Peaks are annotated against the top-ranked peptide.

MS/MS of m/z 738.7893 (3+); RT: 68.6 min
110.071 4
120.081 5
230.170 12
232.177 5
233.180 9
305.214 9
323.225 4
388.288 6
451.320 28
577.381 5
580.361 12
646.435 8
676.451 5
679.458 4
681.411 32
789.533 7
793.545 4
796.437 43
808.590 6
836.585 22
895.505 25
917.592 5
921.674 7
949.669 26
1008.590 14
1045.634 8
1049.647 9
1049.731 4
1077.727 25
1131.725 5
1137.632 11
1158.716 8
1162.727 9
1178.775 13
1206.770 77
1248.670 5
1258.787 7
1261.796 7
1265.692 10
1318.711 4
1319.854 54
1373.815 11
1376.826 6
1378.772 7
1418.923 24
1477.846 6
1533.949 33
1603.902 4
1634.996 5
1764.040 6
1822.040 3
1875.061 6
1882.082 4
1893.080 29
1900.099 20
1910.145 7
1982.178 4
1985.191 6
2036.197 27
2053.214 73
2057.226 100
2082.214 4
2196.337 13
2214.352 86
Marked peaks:
y1+ +K(tmtpro) 451.32
y2+ +E 580.36
y3+ +T 681.41
y4+ +D 796.44
y5+ +V 895.51
y6+ +L 1008.59
y7+ +E 1137.63
y8+ +Q 1265.69
y9+ +I 1378.77
y10+ +V 1477.85
b2+ +(tmtpro)-K(tmtpro)V 836.59
b3+ +I 949.67
b4+ +Q 1077.73
b5+ +E 1206.77
b6+ +L 1319.85
b7+ +V 1418.92
b8+ +D 1533.95
b9+ +T 1635.00
b10+ +E 1764.04
y8-NH3+ 1248.67
a2+ 808.59
a3+ 921.67
a4+ 1049.73
a5+ 1178.78
precursor+ 2214.35
tag ion 305.21
First choice: (tmtpro)-K(tmtpro)VIQELVDTEK(tmtpro) - confident
Elemental formula: C81[13C]21H175N17[15N]6O29
Theoretical neutral mass: 2213.3453 Da
Mass error: +0.4 ppm
Intensity explained: 56%
Backbone bonds with an ion: 10 of 10
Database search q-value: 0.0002
Species: Rattus norvegicus
Observed mass: 2213.346 Da
Residues whose order the peaks leave open: none

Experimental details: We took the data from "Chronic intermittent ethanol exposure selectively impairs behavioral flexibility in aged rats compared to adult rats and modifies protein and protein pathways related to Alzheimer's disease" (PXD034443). The sample was obtained from Rattus norvegicus. Experimental condition: material: hippocampus; time: aged (70 weeks old at start); tmt mix: ethanol gavage and water gavage rats; fraction: 8. The digestion used trypsin. The data come from Q Exactive HF.